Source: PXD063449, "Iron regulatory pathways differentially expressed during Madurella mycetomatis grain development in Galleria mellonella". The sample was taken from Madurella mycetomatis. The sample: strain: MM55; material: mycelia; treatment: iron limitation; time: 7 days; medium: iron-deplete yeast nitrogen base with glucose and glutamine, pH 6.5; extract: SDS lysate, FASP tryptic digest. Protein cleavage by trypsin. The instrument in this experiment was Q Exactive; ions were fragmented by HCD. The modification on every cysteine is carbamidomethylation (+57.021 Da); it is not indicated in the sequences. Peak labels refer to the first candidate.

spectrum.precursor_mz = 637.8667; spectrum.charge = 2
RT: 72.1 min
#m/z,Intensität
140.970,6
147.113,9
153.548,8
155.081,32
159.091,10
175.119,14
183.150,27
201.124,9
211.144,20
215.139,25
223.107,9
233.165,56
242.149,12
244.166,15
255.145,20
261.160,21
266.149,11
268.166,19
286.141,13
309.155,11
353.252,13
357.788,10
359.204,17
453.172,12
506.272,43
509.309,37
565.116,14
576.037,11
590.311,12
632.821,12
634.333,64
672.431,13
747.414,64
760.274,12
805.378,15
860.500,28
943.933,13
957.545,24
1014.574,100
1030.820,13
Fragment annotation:
175.119  y1 +R
359.204  y3 +SP
506.272  y4 +F
634.333  y5 +Q
747.414  y6 +L
860.500  y7 +L
957.545  y8 +P
1014.574  y9 +G
261.160  b2 +FL
255.145  y2-NH3
309.155  y5-NH3²⁺
233.165  a2
155.081  int(GP)
183.150  int(PL-CO)
211.144  int(PL)
242.149  int(LQ)
268.166  int(LGP)
Ranked matches:
  FLGPLLQFSPR - 0.99
PTMs: none
Chemical formula: C62H95N15O14
Calculated monoisotopic mass: 1273.7183 Da
Mass error: +0.4 ppm
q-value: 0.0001
Source protein: N-alpha-acetyltransferase 15, NatA auxiliary subunit (MMYC01_200900, A0A175WEY3)
Measured neutral mass: 1273.719 Da